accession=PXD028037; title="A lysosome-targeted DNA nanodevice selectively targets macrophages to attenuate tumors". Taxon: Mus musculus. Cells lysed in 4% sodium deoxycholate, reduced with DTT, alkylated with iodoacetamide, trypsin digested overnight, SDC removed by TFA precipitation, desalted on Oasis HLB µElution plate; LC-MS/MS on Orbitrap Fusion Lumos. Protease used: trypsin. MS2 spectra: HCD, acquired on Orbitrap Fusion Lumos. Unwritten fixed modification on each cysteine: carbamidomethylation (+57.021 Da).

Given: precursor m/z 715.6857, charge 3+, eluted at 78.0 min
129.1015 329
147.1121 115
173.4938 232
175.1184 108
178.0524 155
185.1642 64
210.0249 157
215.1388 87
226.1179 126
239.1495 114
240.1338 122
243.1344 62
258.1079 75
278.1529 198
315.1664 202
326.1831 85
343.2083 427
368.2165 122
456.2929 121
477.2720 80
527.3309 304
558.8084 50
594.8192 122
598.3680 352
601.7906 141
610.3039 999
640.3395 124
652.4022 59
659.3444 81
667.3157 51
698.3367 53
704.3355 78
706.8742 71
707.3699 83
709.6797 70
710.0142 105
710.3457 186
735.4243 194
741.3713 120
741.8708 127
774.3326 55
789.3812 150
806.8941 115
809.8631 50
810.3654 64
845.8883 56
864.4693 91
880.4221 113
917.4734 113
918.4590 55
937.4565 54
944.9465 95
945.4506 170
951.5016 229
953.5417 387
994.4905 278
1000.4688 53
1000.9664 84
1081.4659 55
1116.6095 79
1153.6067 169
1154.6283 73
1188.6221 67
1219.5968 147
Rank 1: KQEFMSDTNLSEHAAIPAR
Estimated confidence: near certain, 99%
PTMs: none | Formula: C91H145N27O31S | Precursor error: +1.5 ppm | Explained intensity: 44% | Bonds covered: 14 of 18 | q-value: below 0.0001 | Protein match: Dedicator of cytokinesis protein 2 (Dock2, Q8C3J5) | Residues: 1724-1742 | Protein's organism: Mus musculus | Measured neutral mass: 2144.035 Da | Order not shown by the fragments: K1-Q2, S6-D7, T8-N9, P17-A18
Marked peaks: y3 = 343.2083; y6 = 598.3680; y5 = 527.3309; y9 = 951.5016; NLS internal = 315.1664; y7 = 735.4243; p-17^3 13C = 710.3457; y17^2 13C = 945.4506; y14^2 13C = 741.8708; y12^2 = 640.3395; y7^2 = 368.2165; b2-17 = 240.1338; y4 = 456.2929; y14^2 = 741.3713; y15^2 = 806.8941; b2-18 = 239.1495; y16^2 = 880.4221; y1 = 175.1184; p-17^3 = 710.0142; y17^2 = 944.9465; y8 = 864.4693; y3-17 = 326.1831; y18-17^2 13C = 1000.9664; p-18^3 = 709.6797; b14^2 13C = 810.3654; b9 = 1081.4659; y18-17^2 = 1000.4688; b14^2 = 809.8631
Probable second peptide in the scan: IEGTLKGPEIDMK, 2+, precursor 715.88. Ions: y1 = 147.1121; b2 = 243.1344; y2 = 278.1529; y7 = 789.3812; y8 = 917.4734; b11 = 1153.6067; y11 = 1188.6221